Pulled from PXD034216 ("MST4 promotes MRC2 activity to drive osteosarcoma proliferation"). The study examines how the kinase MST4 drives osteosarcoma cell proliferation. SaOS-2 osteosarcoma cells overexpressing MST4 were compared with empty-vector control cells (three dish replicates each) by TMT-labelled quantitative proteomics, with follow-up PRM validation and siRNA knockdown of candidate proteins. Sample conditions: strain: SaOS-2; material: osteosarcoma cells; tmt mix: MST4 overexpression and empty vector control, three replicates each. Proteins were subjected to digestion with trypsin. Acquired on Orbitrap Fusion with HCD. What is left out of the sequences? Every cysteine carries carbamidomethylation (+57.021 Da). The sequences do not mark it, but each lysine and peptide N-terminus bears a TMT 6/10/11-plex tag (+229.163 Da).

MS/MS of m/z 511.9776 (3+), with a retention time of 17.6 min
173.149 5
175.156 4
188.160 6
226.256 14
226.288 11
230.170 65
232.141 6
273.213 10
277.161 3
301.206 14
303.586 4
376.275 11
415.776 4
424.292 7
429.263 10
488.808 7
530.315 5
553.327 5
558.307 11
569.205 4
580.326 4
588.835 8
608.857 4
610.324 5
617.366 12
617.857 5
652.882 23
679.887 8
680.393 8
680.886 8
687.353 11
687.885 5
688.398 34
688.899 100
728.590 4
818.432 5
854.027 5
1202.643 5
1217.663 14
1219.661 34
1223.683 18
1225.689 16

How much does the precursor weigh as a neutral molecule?
1532.911 Da, which is the difference m/z − 1.00728 multiplied by 3.

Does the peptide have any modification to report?
No modification to report.

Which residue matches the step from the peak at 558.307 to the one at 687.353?
The step is 129.046; glutamate (E) has residue mass 129.043 and matches it.

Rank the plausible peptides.
1. AQEENKK, probability 0.99

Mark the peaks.
376.28: y1; 424.29: y3(2+); 488.81: y4(2+); 553.33: y5(2+); 617.37: y6(2+); 301.21: b1; 429.26: b2; 558.31: b3; 687.35: b4; 415.78: y3-NH3(2+); 608.86: y6-NH3(2+); 273.21: a1; 530.32: a3; 230.17: whole tag

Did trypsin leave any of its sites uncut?
1 skipped, after K6.

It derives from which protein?
Threonylcarbamoyladenosine tRNA methylthiotransferase (CDKAL1, Q5VV42), residues 126 to 132.